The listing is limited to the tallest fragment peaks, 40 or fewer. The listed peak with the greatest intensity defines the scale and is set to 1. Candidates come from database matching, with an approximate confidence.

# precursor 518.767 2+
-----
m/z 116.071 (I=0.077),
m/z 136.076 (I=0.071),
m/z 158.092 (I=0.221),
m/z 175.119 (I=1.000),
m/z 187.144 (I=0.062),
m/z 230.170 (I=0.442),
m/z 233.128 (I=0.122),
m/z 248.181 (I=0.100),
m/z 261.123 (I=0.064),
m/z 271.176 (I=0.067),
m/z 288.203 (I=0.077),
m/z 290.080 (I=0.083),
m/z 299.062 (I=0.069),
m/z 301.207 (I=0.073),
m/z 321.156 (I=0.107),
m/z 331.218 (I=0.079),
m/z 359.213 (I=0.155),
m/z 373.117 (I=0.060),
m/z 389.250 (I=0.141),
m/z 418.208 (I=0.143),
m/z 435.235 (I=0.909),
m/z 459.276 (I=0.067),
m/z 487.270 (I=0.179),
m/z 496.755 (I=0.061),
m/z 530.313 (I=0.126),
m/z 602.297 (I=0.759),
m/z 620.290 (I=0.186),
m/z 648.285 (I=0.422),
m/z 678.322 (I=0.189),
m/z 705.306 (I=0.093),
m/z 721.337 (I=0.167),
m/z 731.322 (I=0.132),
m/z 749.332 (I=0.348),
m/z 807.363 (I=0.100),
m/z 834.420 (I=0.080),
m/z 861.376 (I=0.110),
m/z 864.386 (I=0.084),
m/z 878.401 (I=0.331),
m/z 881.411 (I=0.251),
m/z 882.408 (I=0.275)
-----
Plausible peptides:
- [TMT6plex]-AGEDPYR: strong
Mods: a TMT 6/10/11-plex tag on the N-terminus
Chemical formula: C42[13C]4H70N11[15N]O15
Monoisotopic mass: 1035.5188 Da
Share of listed intensity explained: 51%
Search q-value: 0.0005
Protein match: Polypeptide N-acetylgalactosaminyltransferase 16 (GALNT16, Q8N428)
Position in protein: 81-87
Organism: Homo sapiens
Observed mass: 1035.519 Da
Residues the ladder does not order: G2-E3, P5-Y6
Fragment assignments:
136.08  imm(Y)
158.09  y1-NH3
175.12  y1
230.17  cleaved tag
233.13  int(PY-CO)
261.12  int(PY)
301.21  b1
321.16  y2-NH3
418.21  y3-NH3
435.24  y3
459.28  a3
487.27  b3
602.30  b4

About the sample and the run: Species in the dataset: Homo sapiens and Mus musculus. The sample: material: patient-derived xenograft tumor; clinical group: ER-positive breast cancer; fraction: 05. The protease used was trypsin. MS instrument: LTQ Orbitrap | fragmentation: HCD.